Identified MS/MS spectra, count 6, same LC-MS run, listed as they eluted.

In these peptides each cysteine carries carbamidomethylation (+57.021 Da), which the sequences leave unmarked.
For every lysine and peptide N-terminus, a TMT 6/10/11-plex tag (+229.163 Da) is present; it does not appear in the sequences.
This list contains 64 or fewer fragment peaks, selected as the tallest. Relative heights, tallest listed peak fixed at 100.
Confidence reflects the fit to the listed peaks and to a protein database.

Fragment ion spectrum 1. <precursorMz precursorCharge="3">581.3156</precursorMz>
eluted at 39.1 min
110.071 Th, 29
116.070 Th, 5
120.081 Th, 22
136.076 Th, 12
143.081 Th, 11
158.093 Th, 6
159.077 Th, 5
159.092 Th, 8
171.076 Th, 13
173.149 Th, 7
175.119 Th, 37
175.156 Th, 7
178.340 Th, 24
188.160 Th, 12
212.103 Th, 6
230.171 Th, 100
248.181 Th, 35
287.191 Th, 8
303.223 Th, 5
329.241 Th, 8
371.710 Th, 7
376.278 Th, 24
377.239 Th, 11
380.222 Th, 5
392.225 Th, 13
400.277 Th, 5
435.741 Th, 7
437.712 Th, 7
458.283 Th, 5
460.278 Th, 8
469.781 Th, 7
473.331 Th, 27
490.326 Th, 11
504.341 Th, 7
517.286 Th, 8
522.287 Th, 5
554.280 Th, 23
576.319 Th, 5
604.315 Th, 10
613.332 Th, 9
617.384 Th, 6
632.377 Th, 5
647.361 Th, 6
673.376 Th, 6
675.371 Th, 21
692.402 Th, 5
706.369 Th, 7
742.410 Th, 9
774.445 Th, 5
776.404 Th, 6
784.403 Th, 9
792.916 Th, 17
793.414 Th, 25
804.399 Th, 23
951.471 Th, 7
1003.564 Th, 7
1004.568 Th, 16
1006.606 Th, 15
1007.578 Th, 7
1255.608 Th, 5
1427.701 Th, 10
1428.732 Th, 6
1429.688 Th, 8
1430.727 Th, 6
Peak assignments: 175.119 y1; 692.402 y3; 469.781 y5²⁺; 613.332 y8²⁺; 706.369 y10²⁺; 517.286 b3; 604.315 b4; 804.399 b6; 951.471 b7; 784.403 b10²⁺; 158.093 y1-NH3; 675.371 y3-NH3; 774.445 y4-NH3; 303.223 a1; 576.319 a4; 776.404 a6; 120.081 imm F; 230.171 tag ion
Best hit: TGESAEFVCKR
Assignment confidence: near certain
Not ruled out: none
Theoretical neutral mass: 1740.9234 Da
Bond coverage: 7 of 10
Protein match: Complement factor H-related protein 1 (CFHR1, Q03591)
Residues: 292-302
Species: Homo sapiens
Observed mass: 1740.925 Da
Residues the ladder does not order: G2-E3, A5-E6, C9-K10

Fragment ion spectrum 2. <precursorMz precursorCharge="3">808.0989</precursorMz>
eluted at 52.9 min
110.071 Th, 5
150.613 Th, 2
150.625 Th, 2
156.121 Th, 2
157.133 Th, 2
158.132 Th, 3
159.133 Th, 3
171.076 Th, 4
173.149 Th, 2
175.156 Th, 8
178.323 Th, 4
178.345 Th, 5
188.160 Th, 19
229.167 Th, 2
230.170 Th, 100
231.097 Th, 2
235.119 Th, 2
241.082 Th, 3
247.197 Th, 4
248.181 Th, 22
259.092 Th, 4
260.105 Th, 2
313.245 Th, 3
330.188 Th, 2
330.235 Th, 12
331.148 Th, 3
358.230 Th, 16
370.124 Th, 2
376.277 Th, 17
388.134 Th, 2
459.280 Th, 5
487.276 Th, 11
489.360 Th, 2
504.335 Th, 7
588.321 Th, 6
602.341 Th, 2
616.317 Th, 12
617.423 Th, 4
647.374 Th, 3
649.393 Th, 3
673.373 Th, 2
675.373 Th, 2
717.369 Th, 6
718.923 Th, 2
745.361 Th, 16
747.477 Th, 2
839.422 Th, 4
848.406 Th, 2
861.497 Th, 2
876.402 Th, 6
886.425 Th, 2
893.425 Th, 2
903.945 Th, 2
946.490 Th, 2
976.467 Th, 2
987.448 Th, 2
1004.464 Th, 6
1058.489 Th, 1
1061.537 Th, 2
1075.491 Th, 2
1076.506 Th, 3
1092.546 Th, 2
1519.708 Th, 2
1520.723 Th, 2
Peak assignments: 376.277 y1; 504.335 y2; 617.423 y3; 861.497 y5; 358.230 b1; 487.276 b2; 616.317 b3; 745.361 b4; 876.402 b5; 1004.464 b6; 1075.491 b7; 330.235 a1; 459.280 a2; 588.321 a3; 717.369 a4; 848.406 a5; 976.467 a6; 331.148 internal MQA; 602.341 internal KED; 673.373 internal AKED; 230.170 tag ion
Best hit: QEEEMQAKEDELQK
Assignment confidence: near certain
Not ruled out: none
Theoretical neutral mass: 2421.2666 Da
Bond coverage: 11 of 13
Protein match: Myosin-11 (MYH11, P35749)
Residues: 850-863
Species: Homo sapiens
Observed mass: 2421.275 Da
Residues the ladder does not order: K8-E9, D10-E11

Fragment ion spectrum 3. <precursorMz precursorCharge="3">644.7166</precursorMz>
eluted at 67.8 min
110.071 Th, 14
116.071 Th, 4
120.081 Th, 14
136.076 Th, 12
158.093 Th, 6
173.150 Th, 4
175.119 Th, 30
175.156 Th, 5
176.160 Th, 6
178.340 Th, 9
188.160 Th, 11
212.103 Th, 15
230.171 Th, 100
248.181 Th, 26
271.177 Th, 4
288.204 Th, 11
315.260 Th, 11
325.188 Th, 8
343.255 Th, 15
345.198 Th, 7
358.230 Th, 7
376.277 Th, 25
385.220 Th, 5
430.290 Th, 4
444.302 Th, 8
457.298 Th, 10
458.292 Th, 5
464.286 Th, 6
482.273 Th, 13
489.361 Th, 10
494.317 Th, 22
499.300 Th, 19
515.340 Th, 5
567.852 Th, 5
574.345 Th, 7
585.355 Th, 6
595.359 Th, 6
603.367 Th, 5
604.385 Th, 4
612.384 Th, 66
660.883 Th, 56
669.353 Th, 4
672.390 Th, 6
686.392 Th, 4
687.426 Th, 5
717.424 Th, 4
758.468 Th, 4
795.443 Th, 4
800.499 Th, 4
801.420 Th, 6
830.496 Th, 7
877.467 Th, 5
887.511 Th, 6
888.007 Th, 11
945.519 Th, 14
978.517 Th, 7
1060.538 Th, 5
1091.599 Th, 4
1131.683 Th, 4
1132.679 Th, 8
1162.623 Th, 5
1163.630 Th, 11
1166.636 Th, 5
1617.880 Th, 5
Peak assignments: 175.119 y1; 288.204 y2; 499.300 y4; 612.384 y5; 945.519 y8; 1060.538 y9; 795.443 y12²⁺; 343.255 b1; 444.302 b2; 515.340 b3; 494.317 b5²⁺; 567.852 b6²⁺; 603.367 b7²⁺; 660.883 b8²⁺; 717.424 b9²⁺; 158.093 y1-NH3; 271.177 y2-NH3; 385.220 y3-NH3; 482.273 y4-NH3; 595.359 y5-NH3; 315.260 a1; 212.103 internal PN; 325.188 internal IPN; 120.081 imm F; 230.171 tag ion
Best hit: LTAKDFADIPNLR
Assignment confidence: near certain
Not ruled out: none
Theoretical neutral mass: 1931.1246 Da
Bond coverage: 11 of 12
Protein match: Mimecan (OGN, P20774)
Residues: 134-146
Species: Homo sapiens
Observed mass: 1931.128 Da
Residues the ladder does not order: P10-N11

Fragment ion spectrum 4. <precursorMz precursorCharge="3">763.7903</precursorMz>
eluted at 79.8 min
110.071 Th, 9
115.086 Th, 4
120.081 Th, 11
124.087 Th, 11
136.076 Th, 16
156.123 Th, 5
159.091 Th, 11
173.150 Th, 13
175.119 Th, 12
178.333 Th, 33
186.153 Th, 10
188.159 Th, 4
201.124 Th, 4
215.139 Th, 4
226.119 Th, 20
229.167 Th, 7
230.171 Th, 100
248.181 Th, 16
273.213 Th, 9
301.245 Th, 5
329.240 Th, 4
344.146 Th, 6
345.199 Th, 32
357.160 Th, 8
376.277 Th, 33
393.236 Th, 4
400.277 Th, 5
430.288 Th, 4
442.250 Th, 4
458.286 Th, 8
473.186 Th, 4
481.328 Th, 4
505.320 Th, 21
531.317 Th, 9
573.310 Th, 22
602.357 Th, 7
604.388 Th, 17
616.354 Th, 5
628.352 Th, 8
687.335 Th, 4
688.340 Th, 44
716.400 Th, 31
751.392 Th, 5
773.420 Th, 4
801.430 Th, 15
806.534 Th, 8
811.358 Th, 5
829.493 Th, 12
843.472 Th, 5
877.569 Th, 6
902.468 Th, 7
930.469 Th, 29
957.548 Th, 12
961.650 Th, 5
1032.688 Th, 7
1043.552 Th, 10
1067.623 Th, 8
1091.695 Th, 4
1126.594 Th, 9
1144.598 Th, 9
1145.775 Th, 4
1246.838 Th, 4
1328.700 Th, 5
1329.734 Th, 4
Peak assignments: 376.277 y1; 505.320 y2; 604.388 y3; 961.650 y4; 481.328 y4²⁺; 1032.688 y5; 1145.775 y6; 345.199 b1; 458.286 b2; 573.310 b3; 688.340 b4; 801.430 b5; 930.469 b6; 1043.552 b7; 1144.598 b8; 957.548 b13²⁺; 1126.594 b8-H2O; 430.288 a2; 902.468 a6; 344.146 internal IDD; 230.171 tag ion
Best hit: DIDDLELTLAKVEK
Assignment confidence: near certain
Not ruled out: none
Theoretical neutral mass: 2288.3448 Da
Bond coverage: 13 of 13
Observed mass: 2288.349 Da
Residues the ladder does not order: none

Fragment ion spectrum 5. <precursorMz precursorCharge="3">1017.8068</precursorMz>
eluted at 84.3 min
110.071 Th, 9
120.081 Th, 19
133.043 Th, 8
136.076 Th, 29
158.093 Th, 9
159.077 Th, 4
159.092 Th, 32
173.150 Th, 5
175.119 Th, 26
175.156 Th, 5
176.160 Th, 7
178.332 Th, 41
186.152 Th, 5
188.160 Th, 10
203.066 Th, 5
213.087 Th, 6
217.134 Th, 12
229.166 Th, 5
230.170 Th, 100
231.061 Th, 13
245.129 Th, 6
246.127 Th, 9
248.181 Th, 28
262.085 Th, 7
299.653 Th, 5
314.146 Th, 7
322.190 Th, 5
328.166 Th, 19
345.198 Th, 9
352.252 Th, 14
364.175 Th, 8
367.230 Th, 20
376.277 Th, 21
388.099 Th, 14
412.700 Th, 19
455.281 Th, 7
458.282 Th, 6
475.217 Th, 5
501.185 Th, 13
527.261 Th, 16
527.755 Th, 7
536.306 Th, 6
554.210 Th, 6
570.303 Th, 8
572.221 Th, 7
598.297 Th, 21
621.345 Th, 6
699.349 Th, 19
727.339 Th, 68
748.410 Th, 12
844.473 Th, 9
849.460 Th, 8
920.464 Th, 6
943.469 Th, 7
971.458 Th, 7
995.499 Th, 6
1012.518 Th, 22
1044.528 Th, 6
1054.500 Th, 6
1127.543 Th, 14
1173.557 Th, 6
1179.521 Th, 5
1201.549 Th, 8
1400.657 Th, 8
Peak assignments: 175.119 y1; 322.190 y2; 748.410 y6; 849.460 y7; 1012.518 y8; 1127.543 y9; 1400.657 y11; 367.230 b1; 527.261 b2; 598.297 b3; 299.653 b3²⁺; 727.339 b4; 364.175 b4²⁺; 412.700 b5²⁺; 971.458 b6; 1201.549 b8; 158.093 y1-NH3; 995.499 y8-NH3; 1054.500 b7-H2O; 527.755 b7-H2O²⁺; 570.303 a3; 699.349 a4; 943.469 a6; 1173.557 a8; 159.077 internal TG; 217.134 internal PF-CO; 245.129 internal PF; 262.085 internal TC; 314.146 internal GQQ; 475.217 internal EPFT; 110.071 imm H; 120.081 imm F; 133.043 imm C(cam); 136.076 imm Y; 159.092 imm W; 230.170 tag ion
Best hit: HCAEPFTEYWTCIDYTGQQLFR
Assignment confidence: near certain
Not ruled out: none
Theoretical neutral mass: 3050.3894 Da
Bond coverage: 14 of 21
Protein match: NADH dehydrogenase [ubiquinone] 1 alpha subcomplex subunit 8 (NDUFA8, P51970)
Residues: 77-98
Species: Homo sapiens
Observed mass: 3050.399 Da
Residues the ladder does not order: T7-E8, Y9-T11, C12-I13, G17-L20

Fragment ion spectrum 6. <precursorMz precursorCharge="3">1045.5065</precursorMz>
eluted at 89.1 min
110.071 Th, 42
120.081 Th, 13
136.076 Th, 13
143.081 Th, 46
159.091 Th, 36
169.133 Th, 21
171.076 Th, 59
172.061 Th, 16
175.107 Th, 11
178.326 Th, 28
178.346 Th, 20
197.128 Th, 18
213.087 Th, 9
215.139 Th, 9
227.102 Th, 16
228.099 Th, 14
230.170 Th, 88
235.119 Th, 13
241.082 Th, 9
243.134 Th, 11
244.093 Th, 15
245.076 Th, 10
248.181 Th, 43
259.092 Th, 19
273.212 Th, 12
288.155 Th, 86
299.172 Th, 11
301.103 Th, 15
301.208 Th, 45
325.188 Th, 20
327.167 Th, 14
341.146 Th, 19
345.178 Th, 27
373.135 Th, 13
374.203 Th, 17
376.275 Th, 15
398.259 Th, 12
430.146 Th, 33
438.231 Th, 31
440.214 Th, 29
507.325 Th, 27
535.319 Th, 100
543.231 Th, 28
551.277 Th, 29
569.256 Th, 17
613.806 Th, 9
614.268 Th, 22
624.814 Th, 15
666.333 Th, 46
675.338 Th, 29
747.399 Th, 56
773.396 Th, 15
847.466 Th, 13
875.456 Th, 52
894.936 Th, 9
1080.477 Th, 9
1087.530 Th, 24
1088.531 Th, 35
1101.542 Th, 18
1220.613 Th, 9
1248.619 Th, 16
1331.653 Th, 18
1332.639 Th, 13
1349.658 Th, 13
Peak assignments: 175.107 y2; 288.155 y3; 345.178 y4; 301.208 b1; 398.259 b2; 535.319 b3; 747.399 b5; 374.203 b5²⁺; 875.456 b6; 438.231 b6²⁺; 1101.542 b8; 551.277 b8²⁺; 1248.619 b9; 624.814 b9²⁺; 1349.658 b10; 675.338 b10²⁺; 894.936 b14²⁺; 327.167 y4-H2O; 1331.653 b10-H2O; 1332.639 b10-NH3; 666.333 b10-H2O²⁺; 273.212 a1; 507.325 a3; 847.466 a6; 143.081 internal GP(ox)-CO; 169.133 internal PV-CO; 171.076 internal GP(ox); 197.128 internal PV; 213.087 internal PD; 215.139 internal EL-CO; 227.102 internal PE; 228.099 internal GP(ox)G; 235.119 internal PH; 243.134 internal EL; 244.093 internal DQ; 245.076 internal DE; 325.188 internal PVQ; 341.146 internal PDQ; 373.135 internal QDE; 440.214 internal PVQD; 569.256 internal PVQDE; 110.071 imm H; 120.081 imm F; 159.091 imm W; 230.170 tag ion
Best hit: APHPDQPEFTPVQDELEAMELWGP(ox)GV
Assignment confidence: near certain
Not ruled out: none
Theoretical neutral mass: 3133.4906 Da
Bond coverage: 12 of 25
Protein match: Collagen alpha-1(XIV) chain (COL14A1, Q05707)
Residues: 1771-1796
Species: Homo sapiens
Observed mass: 3133.498 Da
Residues the ladder does not order: P4-D5, P7-E8, P11-D14, E15-W22, G25-V26

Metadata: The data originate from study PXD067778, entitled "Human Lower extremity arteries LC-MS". The sample derives from Homo sapiens. The study screens proteins in lower extremity arteries from patients with type 2 diabetes and from non-diabetic controls to find therapeutic targets for diabetic vascular complications. Three diabetic and three control artery samples, obtained at amputation, were labelled with a 6-plex TMT and measured together in repeated injections. Recorded for this sample: material: lower extremity artery. Peptides were produced with trypsin as the protease. Recorded with HCD fragmentation (instrument: TripleTOF 5600).